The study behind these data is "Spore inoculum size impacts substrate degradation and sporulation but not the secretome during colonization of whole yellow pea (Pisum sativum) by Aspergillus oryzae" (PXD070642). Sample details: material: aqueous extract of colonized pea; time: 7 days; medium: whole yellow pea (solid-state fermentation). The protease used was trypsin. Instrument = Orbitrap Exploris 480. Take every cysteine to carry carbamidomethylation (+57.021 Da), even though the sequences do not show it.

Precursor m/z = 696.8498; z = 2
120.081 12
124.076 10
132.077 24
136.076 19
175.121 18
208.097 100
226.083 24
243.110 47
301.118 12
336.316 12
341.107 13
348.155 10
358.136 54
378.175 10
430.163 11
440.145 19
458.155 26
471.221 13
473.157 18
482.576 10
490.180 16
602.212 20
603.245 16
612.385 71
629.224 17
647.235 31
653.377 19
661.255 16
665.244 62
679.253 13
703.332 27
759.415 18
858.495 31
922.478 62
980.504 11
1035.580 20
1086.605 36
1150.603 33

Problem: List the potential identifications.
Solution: NQDIYM[Oxidation]PLGGLR
Chance of being right: 0.99

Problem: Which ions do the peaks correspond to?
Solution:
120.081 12 none
124.076 10 none
132.077 24 none
136.076 19 Imm-Y
175.121 18 y1
208.097 100 none
226.083 24 b2-NH3
243.110 47 b2
301.118 12 none
336.316 12 none
341.107 13 b3-NH3
348.155 10 none
358.136 54 b3
378.175 10 none
430.163 11 none
440.145 19 none
458.155 26 none
471.221 13 b4
473.157 18 none
482.576 10 none
490.180 16 none
602.212 20 none
603.245 16 none
612.385 71 y6
629.224 17 none
647.235 31 none
653.377 19 none
661.255 16 none
665.244 62 none
679.253 13 none
703.332 27 none
759.415 18 y7
858.495 31 none
922.478 62 y8
980.504 11 none
1035.580 20 y9
1086.605 36 y10-CH4SO
1150.603 33 y10

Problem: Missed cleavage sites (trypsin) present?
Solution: The peptide contains none.